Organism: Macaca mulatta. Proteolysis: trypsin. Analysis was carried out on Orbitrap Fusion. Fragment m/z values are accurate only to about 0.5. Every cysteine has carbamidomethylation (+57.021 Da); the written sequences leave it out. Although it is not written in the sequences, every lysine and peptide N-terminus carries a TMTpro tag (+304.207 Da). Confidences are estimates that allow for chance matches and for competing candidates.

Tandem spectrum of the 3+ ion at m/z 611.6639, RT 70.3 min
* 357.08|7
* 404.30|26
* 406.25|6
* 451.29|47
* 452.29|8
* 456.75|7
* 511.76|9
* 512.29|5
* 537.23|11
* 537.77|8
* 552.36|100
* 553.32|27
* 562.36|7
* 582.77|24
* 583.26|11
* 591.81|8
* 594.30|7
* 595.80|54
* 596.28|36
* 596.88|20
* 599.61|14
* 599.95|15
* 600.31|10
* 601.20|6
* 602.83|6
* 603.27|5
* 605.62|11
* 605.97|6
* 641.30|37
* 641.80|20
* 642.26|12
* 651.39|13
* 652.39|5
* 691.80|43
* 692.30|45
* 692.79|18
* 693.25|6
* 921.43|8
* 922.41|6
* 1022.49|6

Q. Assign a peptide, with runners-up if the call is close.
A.
* LECDVTCVTK (confidence 99%)

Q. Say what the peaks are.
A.
- y2, 552.36
- y1, 451.29
- b9++, 692.30
- b8++, 641.30
- y2 isotope, 553.32
- b7-H2O++, 582.77
- y3, 651.39
- prec-H2O+++, 605.62
- b6++, 511.76
- b5, 921.43
- y1 isotope, 452.29
- b7++, 591.81
- y5++, 456.75
- y4++, 406.25
- b5 isotope, 922.41
- b6, 1022.49
- y3 isotope, 652.39

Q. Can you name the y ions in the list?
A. y1, y2, y3, y4 and y5.